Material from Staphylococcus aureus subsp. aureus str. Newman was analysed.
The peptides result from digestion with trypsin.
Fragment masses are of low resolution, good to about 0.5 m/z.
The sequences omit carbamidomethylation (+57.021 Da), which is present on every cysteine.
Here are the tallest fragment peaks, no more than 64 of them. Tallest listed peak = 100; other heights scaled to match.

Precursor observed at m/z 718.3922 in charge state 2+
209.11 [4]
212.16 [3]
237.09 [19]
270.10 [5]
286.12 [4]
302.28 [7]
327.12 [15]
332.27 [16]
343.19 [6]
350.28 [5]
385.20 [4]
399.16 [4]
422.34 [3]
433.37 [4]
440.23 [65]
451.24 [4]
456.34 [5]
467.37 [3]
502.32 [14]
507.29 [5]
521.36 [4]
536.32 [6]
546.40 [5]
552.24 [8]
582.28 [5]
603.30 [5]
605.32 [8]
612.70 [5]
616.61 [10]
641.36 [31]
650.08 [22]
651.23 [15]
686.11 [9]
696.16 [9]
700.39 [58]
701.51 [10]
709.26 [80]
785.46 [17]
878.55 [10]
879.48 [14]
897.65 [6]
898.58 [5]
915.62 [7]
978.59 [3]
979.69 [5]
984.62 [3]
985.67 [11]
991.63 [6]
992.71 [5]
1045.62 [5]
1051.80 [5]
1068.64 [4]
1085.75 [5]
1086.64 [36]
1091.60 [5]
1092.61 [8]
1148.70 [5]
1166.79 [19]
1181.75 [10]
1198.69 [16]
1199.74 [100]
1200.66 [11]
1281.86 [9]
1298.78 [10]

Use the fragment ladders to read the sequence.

Precursor m/z 718.3922, charge 2+, neutral mass 1434.770 Da.

y-ion ladder, read starting at the C-terminus, from H2O plus a proton (19.018):
y2 270.10: +251.08 = a gap that could be H + N
y3 385.20: +115.10 = D
y? 521.36: +136.16 = unidentified residues
y? 785.46: +264.10 = a gap that could be T + Y
y? 985.67: +200.21 = a gap that could be A + E, or L/I + S, or T + V
y? 1086.64: +100.97 = T
y? 1199.74: +113.10 = L/I
y? 1298.78: +99.04 = V
Last y -> MH+ (whole peptide): 137.00 = H

b-ion series, N-terminus onward, starting at 1.007 (a proton):
b2 237.09: +236.08 = a gap that could be H + V
b3 350.28: +113.19 = L/I
b4 451.24: +100.96 = T
b? 915.62: +464.38 = unidentified residues
b? 1051.80: +136.18 = unidentified residues
b? 1166.79: +114.99 = D
b? 1281.86: +115.07 = D
Remaining mass between the last b ion and MH+ - H2O: 135.91 = unidentified residues

These singly charged ions give only part of the sequence: HVLT<200.21><264.10><136.18>DD<135.91>. I and L are not distinguished.

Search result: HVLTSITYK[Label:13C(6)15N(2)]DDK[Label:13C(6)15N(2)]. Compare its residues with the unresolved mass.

200.21 Da is SI, whose residues add up to 200.116.
264.10 Da is TY, whose residues add up to 264.111.
136.18 Da is K[Label:13C(6)15N(2)], whose residues add up to 136.109.
135.91 Da is K[Label:13C(6)15N(2)], whose residues add up to 136.109.
Peptide mass: 1434.769 Da (calculated).

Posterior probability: 99%
Peak identities: 209.11 -> a2+, 237.09 -> b2+, 270.10 -> y2+, 332.27 -> b3-H2O+, 350.28 -> b3+, 385.20 -> y3+, 433.37 -> b4-H2O+, 451.24 -> b4+, 521.36 -> y4+, 641.36 -> b11++, 650.08 -> y11++, 709.26 -> p-H2O++, 785.46 -> y6+, 897.65 -> b8-H2O+, 915.62 -> b8+, 985.67 -> y8+, 1051.80 -> b9+, 1068.64 -> y9-H2O+, 1086.64 -> y9+, 1148.70 -> b10-H2O+, 1166.79 -> b10+, 1181.75 -> y10-H2O+, 1199.74 -> y10+, 1200.66 -> y10+ iso1, 1281.86 -> b11+, 1298.78 -> y11+